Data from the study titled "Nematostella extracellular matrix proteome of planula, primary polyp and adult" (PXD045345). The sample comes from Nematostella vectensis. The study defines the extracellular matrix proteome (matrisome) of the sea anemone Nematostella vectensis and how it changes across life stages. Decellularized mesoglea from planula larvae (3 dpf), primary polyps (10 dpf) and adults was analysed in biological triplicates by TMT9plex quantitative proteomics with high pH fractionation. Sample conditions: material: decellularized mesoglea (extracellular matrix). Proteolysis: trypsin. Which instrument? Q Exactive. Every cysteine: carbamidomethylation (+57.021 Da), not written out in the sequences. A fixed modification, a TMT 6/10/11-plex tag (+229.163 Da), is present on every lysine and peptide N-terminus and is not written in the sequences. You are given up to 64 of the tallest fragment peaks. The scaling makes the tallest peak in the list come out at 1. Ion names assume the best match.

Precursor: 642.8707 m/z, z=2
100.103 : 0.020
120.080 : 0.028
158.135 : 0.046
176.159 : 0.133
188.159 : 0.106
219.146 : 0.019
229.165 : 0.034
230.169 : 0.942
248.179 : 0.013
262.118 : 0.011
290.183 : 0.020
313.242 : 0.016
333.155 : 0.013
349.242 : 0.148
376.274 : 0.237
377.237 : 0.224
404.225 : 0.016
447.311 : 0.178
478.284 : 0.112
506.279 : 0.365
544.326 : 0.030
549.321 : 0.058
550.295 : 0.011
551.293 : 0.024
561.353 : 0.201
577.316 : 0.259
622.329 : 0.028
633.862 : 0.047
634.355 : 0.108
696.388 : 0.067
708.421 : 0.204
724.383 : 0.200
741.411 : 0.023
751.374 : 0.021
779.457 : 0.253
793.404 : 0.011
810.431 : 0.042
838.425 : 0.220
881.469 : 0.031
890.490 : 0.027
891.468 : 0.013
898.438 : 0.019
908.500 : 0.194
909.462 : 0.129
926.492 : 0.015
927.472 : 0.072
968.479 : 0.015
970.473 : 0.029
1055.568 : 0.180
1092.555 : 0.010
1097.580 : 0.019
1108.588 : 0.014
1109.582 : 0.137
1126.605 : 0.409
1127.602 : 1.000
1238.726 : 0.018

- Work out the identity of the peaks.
  - 230.169: intact tag
- 506.279: b2
- 577.316: b3
- 779.457: y5
- 376.274: y1
- 377.237: b1
- 838.425: b5
- 708.421: y4
- 561.353: y3
- 724.383: b4
- 908.500: y6
- 447.311: y2
- 349.242: a1
- 909.462: b6
- 478.284: a2
- 634.355: precursor-NH3²⁺
- 696.388: a4
- 549.321: a3
- 633.862: precursor-H2O²⁺
- 810.431: a5
- 881.469: a6
- 544.326: y3-NH3
- 120.080: immonium F
- 890.490: y6-H2O
- 333.155: internal-AFN
- 262.118: internal-FN

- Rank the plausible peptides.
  {"FEAFNAK": 0.99}

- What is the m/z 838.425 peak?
  That's b5 at m/z 838.425, in other words the first 5 residues (FEAFN), charge 1+.